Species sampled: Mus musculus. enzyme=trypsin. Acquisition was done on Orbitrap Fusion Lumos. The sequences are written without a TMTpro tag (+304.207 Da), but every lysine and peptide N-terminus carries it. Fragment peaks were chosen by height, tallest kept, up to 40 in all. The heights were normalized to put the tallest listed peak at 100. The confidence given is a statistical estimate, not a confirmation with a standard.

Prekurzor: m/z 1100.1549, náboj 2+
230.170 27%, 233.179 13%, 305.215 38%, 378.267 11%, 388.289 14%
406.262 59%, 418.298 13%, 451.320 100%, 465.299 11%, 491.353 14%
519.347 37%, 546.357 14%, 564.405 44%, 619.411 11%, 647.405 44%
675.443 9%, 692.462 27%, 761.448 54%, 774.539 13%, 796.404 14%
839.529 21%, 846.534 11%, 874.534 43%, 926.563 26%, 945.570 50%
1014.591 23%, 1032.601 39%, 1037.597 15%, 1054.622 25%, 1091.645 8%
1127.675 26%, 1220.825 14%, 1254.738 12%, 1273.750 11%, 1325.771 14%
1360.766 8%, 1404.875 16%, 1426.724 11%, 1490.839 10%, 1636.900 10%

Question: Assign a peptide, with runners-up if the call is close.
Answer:
  TIQNLASIQSFQIK: 99%

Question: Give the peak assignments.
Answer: tag ion (305.215) | a1 (378.267) | b1 (406.262) | y1 (451.320) | a2 (491.353) | b2 (519.347) | y2 (564.405) | a3 (619.411) | b3 (647.405) | y3-NH3 (675.443) | y3 (692.462) | b4 (761.448) | y4 (839.529) | a5 (846.534) | b5 (874.534) | y5 (926.563) | b6 (945.570) | b7-H2O (1014.591) | b7 (1032.601) | y6-NH3 (1037.597) | y6 (1054.622) | prec-NH3++ (1091.645) | b8-H2O (1127.675) | y8 (1254.738) | b9 (1273.750) | y9 (1325.771) | b10 (1360.766)